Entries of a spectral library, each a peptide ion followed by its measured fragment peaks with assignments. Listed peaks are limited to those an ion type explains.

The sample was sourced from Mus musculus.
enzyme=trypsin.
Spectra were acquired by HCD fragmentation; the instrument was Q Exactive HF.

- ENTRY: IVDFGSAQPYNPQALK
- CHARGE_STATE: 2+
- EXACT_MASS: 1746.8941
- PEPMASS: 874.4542
mz                RelativeIntensity Ion
-----------------------------------------------------
101.071           429               imm Q
120.081           960               imm F
129.102           1031              y1-H2O
130.086           807               y1-NH3
136.076           658               imm Y
147.113           2032              y1
159.077           363               SA internal
185.165           3309              a2
213.159           2136              b2
215.101           328               VD internal
226.120           618               QP internal
235.109           924               DF-CO internal
260.198           629               y2
263.104           743               DF internal
297.157           550               AQP internal
320.126           827               DFG internal
328.186           3817              b3
331.237           830               y3
344.159           427               GSAQ internal
375.169           741               PYN internal
407.160           546               DFGS internal
410.244           623               PQAL internal
419.196           323               VDFG internal
556.344           5258              y5
601.300           467               b6-H2O
619.315           429               b6
670.390           1261              y6
671.314           678               PYNPQA internal
672.329           471               b7-H2O
690.355           368               b7
800.390           353               b8-H2O
818.413           707               b8
833.456           405               y7
913.475           505               y8-NH3
930.502           10000             y8
1041.541          1972              y9-NH3
1058.563          1072              y9
1129.586          1350              y10
1216.639          1056              y11
1256.626          456               y12-NH3
1273.655          1896              y12
1420.732          323               y13
1421.748          350               y13 isotope
1517.709          369               y14-H2O
1535.763          769               y14
Estimated probability: 0.99